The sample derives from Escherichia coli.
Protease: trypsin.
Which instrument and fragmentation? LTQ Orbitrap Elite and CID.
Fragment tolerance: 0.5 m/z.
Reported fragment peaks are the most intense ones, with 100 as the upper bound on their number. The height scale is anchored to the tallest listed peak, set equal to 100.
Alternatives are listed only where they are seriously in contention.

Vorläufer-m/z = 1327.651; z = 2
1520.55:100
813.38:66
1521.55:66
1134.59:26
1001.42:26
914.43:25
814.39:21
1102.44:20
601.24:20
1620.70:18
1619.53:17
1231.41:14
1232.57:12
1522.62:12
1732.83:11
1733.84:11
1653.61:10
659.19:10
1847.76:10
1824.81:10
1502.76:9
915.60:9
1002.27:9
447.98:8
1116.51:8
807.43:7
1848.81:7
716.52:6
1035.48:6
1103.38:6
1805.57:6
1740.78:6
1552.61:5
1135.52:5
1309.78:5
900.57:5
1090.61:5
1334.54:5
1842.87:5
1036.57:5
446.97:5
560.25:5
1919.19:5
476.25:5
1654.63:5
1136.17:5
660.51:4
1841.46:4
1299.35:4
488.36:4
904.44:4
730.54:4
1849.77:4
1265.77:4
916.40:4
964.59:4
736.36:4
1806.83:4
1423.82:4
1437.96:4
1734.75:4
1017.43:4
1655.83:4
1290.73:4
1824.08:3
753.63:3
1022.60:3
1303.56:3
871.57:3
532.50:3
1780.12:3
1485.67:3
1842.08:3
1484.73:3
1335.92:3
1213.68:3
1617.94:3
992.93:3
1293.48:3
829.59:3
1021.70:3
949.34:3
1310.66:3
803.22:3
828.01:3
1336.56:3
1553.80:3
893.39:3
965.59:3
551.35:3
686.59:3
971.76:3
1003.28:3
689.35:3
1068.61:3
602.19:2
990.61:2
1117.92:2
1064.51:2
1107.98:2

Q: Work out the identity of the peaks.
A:
* 601.24 = y5
* 813.38 = y7
* 914.43 = y8
* 1001.42 = y9
* 1102.44 = y10
* 1231.41 = y11
* 1334.54 = y12
* 1520.55 = y13
* 1619.53 = y14
* 1732.83 = y15
* 1847.76 = y16
* 476.25 = b5
* 736.36 = b7
* 807.43 = b8
* 1035.48 = b10
* 1134.59 = b11
* 1552.61 = b14
* 1653.61 = b15
* 1740.78 = b16
* 904.44 = b9-H2O
* 1017.43 = b10-H2O
* 659.19 = y12-H2O++ or y12-NH3++
* 602.19 = y5 13C
* 814.39 = y7 13C
* 915.60 = y8 13C
* 1002.27 = y9 13C
* 1103.38 = y10 13C
* 1135.52 = b11 13C
* 1232.57 = y11 13C
* 1521.55 = y13 13C
* 1553.80 = b14 13C
* 1620.70 = y14 13C
* 1654.63 = b15 13C
* 1733.84 = y15 13C
* 1848.81 = y16 13C

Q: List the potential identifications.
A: GLAYAPYADLVWCETSTPDLELAR, very high, 99%

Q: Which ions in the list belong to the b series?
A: b5, b7, b8, b10, b11, b14, b15 and b16.

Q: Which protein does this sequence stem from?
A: Isocitrate lyase (aceA, P0A9G6), residues 276 to 299.

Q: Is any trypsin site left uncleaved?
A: No.

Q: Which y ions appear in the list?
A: y5, y7, y8, y9, y10, y11, y12, y13, y14, y15 and y16.